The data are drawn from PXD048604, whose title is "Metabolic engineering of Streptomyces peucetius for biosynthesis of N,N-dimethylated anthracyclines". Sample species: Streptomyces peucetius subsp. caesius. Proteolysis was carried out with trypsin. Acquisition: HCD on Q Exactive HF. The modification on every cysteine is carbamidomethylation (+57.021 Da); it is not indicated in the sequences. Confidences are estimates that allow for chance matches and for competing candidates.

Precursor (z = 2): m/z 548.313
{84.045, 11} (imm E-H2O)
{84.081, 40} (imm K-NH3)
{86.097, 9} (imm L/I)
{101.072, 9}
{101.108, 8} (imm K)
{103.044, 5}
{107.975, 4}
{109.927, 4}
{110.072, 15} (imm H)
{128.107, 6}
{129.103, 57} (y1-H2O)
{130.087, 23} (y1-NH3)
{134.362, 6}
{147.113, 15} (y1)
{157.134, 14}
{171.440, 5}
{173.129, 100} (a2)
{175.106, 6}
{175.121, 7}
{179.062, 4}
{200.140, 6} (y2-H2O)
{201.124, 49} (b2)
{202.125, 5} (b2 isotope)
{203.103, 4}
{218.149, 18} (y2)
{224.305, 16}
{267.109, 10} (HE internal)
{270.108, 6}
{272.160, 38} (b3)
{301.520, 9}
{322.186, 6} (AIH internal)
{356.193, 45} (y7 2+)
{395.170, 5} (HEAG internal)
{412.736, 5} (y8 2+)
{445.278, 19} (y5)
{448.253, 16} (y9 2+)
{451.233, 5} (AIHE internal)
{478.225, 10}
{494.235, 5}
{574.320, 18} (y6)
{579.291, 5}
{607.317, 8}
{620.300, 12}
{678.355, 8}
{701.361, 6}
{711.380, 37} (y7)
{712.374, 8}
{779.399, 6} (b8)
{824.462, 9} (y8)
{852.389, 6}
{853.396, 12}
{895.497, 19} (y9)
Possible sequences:
#1 TVAIHEAGVAK 99%
Molecular formula: C48H82N14O15
Monoisotopic mass: 1094.6084 Da
Cleavages seen: 8 of 10
Protein: Protein translocase subunit SecA (secA, A0ABY6I8V9)
Protein's organism: Streptomyces peucetius
Precursor neutral mass: 1094.611 Da
Order not shown by the fragments: T1-V2, A7-G8